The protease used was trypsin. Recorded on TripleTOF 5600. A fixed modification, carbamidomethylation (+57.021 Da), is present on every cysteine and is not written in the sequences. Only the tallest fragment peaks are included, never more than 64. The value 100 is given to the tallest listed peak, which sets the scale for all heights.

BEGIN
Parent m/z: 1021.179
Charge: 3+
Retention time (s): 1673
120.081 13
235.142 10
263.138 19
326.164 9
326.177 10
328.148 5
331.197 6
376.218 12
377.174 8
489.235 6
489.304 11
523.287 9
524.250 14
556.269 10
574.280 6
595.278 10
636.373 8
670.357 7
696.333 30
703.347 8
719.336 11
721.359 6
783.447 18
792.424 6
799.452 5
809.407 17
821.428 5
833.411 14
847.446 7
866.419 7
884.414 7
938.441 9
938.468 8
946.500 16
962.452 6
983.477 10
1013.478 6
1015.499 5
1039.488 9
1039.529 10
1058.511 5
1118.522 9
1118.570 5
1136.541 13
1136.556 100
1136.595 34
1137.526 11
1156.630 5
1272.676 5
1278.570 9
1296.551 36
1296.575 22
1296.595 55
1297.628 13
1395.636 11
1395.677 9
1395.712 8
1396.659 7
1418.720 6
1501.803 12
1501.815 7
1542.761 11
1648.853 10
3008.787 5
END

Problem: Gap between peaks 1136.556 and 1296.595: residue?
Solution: Observed 160.039, residue mass 160.031, matched to cysteine (C) with carbamidomethylation.

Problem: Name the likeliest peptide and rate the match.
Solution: YVILFFYPLDFTFVCPTEITAFSDR
Conf.: 99%

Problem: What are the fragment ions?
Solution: F immonium 120.081; a2 235.142; b2 263.138; int. PTE 328.148; b3 376.218; y3 377.174; int. YPLD 489.235; b4 489.304; y4 524.250; int. PLDFT 574.280; y5 595.278; b5 636.373; y6 696.333; b6 783.447; y7 809.407; y8 938.468; b7 946.500; precursor-NH3 3+ 1015.499; y9 1039.488; y18 2+ 1058.511; y10-H2O 1118.570; y10 1136.556; b9 1156.630; y11-H2O 1278.570; y11 1296.595; y12 1395.677; b11 1418.720; b12-H2O 1501.803; b13-H2O 1648.853

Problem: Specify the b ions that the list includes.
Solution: b2, b3, b4, b5, b6, b7, b9 and b11.

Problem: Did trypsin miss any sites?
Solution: No site was missed.

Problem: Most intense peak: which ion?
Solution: m/z 1136.556 represents y10, namely the last 10 residues (PTEITAFSDR), charge 1+.